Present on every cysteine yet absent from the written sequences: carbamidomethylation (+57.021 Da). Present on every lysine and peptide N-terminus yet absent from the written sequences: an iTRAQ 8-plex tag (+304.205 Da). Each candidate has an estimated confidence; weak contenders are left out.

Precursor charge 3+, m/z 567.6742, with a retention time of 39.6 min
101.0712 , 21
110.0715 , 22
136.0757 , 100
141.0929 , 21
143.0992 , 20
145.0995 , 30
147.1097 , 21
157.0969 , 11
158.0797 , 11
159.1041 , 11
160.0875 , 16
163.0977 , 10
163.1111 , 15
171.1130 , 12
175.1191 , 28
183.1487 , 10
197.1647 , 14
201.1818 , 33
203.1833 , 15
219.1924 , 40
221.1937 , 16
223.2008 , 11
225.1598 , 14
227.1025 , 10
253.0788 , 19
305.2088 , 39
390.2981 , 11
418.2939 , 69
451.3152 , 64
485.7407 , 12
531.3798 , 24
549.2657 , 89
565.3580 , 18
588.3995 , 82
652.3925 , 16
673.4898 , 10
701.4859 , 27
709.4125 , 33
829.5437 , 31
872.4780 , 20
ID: IIGLQYGSNK (confident)
Modified residues: only the fixed ones | Formula: C63[13C]14H129N19[15N]2O21 | Calculated mass: 1700.0082 Da | Precursor mass error: -4.4 ppm | From protein: Transgelin (C7M84_003918, A0A423TLY4) | Protein positions: 199-208 | Species: Penaeus vannamei | Stretches of unproven order: none
Ion assignments: {"imm Y": 136.0757, "b3": 588.3995, "b1": 418.2939, "y1": 451.3152, "y4": 709.4125, "b5": 829.5437, "b4": 701.4859, "b2": 531.3798, "imm Q": 101.0712, "y5": 872.4780, "y2": 565.3580, "y3": 652.3925, "internal IG": 171.1130, "a1": 390.2981, "a4": 673.4898}

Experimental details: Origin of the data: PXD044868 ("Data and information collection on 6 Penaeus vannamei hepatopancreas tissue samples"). Sample origin: Penaeus vannamei. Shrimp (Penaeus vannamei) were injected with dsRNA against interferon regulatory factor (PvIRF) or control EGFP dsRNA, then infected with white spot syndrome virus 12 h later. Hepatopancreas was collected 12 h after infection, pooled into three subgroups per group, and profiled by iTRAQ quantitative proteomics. Sample conditions: material: hepatopancreas; treatment: white spot syndrome virus infection; time: 12 h post infection. The peptides come from proteins digested with trypsin. What were the spectra measured on? Q Exactive HF.